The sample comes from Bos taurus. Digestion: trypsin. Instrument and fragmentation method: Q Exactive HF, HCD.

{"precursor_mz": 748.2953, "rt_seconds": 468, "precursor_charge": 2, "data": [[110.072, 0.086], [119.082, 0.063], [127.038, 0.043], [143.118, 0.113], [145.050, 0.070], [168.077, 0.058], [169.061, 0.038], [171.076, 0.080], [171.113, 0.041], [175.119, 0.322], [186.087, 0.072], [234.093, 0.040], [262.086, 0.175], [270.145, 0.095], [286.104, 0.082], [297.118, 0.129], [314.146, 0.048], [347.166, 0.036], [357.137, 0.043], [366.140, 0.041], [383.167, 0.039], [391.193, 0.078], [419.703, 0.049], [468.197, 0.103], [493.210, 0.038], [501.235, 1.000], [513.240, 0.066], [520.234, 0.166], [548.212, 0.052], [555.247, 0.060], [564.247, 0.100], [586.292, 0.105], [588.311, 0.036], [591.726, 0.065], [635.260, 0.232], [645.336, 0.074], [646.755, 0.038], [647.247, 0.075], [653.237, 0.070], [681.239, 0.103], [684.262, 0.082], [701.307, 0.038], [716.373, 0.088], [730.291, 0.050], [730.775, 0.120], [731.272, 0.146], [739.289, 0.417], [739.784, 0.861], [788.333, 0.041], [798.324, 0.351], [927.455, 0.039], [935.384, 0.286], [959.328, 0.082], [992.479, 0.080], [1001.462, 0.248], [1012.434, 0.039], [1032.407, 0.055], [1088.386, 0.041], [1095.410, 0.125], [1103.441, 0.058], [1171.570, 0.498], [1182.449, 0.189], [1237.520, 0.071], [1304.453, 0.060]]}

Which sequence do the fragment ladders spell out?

At charge 2+, a precursor m/z of 748.2953 gives a neutral mass of 1494.576 Da.

y series read C-terminus first; origin at water plus a proton (19.018):
y1 175.119: +156.101 = R
y3 391.193: +216.074 = tentatively D + T, or E + S, order unknown
y4 520.234: +129.041 = E
y5 635.260: +115.026 = D
y6 798.324: +163.064 = Y
y7 935.384: +137.060 = H
y8 1095.410: +160.026 = C(+57.02)
y9 1182.449: +87.039 = S
Last y ion to MH+: 313.13 = unidentified residues

The b series is read from the N-terminus and starts from a proton (1.007):
b2 186.087: +185.080 = tentatively A + N, or G + Q, order unknown
b3 314.146: +128.059 = Q

Reading, N- to C-terminus: [185.080]QSC(cam)HYDE[216.074]R (unresolved stretches are given as masses).

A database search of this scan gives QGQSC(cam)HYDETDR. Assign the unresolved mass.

185.080 = QG (calculated 185.080)
216.074 = TD (calculated 216.075)
Total: 1494.579 Da calculated, 1494.576 Da from the precursor.

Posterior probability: 99%
Fragment annotation: 739.784 = prec-NH3^2+, 739.289 = prec-H2O^2+, 798.324 = y6, 175.119 = y1, 935.384 = y7, 635.260 = y5, 1182.449 = y9, 520.234 = y4, 297.118 = b3-NH3, 1095.410 = y8, 468.197 = y7^2+, 681.239 = b6-NH3, 110.072 = imm(H), 684.262 = y11^2+, 959.328 = b8-NH3, 391.193 = y3, 647.247 = y10-NH3^2+, 186.087 = b2, 591.726 = y9^2+, 1304.453 = b11-NH3, 168.077 = b2-H2O, 548.212 = y8^2+, 314.146 = b3, 1088.386 = b9-NH3, 383.167 = b4-H2O, 169.061 = b2-NH3, 646.755 = y10-H2O^2+